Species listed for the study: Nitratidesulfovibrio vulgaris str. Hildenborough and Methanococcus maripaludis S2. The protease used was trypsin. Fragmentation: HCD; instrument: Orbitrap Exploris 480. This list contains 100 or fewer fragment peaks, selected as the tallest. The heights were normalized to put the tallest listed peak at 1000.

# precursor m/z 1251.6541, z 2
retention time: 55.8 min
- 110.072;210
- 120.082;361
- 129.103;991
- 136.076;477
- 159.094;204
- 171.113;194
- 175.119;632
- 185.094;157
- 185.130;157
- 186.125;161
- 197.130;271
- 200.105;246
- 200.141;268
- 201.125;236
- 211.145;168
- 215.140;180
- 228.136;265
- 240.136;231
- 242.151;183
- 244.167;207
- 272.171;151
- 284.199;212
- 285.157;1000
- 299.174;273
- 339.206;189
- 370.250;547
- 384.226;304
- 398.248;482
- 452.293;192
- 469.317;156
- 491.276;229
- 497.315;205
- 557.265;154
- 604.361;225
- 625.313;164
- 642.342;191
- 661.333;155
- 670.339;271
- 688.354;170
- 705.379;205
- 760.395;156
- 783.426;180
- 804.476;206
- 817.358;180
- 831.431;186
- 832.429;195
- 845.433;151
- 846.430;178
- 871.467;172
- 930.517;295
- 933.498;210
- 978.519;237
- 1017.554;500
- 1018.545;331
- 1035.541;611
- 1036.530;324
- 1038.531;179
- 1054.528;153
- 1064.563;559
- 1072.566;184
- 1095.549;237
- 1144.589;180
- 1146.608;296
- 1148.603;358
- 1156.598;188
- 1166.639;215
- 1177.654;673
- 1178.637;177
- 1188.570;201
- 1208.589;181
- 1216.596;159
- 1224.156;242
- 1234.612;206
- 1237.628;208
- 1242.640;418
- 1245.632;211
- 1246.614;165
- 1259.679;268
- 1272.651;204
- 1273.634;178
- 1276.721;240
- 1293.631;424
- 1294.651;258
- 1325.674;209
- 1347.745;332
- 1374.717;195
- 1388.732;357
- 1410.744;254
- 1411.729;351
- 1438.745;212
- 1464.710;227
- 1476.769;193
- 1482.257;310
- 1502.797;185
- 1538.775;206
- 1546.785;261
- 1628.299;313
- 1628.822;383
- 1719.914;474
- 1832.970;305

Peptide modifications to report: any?
No reportable modification.

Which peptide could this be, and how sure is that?
1) AAGINGWINEEAVIMESLLGMKR (0.99)

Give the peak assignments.
285.157 → int(GIN)
1177.654 → y10
175.119 → y1
1064.563 → y9
1242.640 → precursor-H2O(2+)
1347.745 → y12
1832.970 → y16
670.339 → b7
1259.679 → y11-NH3
1410.744 → a14
200.105 → b3
1276.721 → y11
1095.549 → y19(2+)
491.276 → y4
604.361 → y5
1438.745 → b14
284.199 → int(AVI)
1325.674 → b13
804.476 → y7
159.094 → imm. W
1476.769 → y13
642.342 → a7
242.151 → int(AGI)
1208.589 → b12-H2O
783.426 → b8
1038.531 → y18(2+)

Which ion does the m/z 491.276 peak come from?
The identity of the m/z 491.276 peak is y4: the last 4 residues (GMKR), charge 1+.

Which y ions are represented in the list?
y1, y4, y5, y7, y9, y10, y11, y12, y13, y16, y18 and y19.

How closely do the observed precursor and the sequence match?
m/z calculated: 1251.6458. Resulting error: +6.6 ppm.